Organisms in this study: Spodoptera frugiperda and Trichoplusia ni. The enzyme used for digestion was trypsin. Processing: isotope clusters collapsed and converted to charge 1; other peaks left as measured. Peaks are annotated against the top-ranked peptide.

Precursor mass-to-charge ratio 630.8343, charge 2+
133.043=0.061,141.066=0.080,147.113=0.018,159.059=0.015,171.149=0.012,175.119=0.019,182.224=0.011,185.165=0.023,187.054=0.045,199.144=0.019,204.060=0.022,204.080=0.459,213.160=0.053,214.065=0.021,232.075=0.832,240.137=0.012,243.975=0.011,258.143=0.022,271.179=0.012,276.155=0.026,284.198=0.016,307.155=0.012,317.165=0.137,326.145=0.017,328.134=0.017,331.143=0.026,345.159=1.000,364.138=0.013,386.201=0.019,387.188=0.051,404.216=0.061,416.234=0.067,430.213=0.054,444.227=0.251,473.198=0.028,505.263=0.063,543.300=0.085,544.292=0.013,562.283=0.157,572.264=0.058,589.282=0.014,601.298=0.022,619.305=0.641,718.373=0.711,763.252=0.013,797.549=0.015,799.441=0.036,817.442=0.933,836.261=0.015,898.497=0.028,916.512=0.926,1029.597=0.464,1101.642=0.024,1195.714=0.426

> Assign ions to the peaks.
[(345.159, "b3"), (817.442, "y8"), (916.512, "y9"), (232.075, "b2"), (718.373, "y7"), (619.305, "y6"), (1029.597, "y10"), (204.080, "a2"), (444.227, "b4"), (562.283, "y5"), (317.165, "a3"), (543.300, "b5"), (416.234, "a4"), (505.263, "y4"), (404.216, "y3"), (133.043, "a1"), (213.160, "IV internal"), (387.188, "y3-NH3"), (898.497, "y9-H2O"), (276.155, "y2"), (185.165, "IV-CO internal"), (601.298, "y6-H2O"), (258.143, "y2-H2O"), (214.065, "b2-H2O"), (199.144, "VV internal"), (386.201, "y3-H2O"), (147.113, "y1"), (284.198, "AIV internal"), (171.149, "VV-CO internal")]

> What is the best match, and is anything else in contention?
C[Carbamidomethyl]AIVVVGGTQEK
Match probability: 99%

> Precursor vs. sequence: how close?
Calculated m/z 630.8345 implies an error of -0.3 ppm.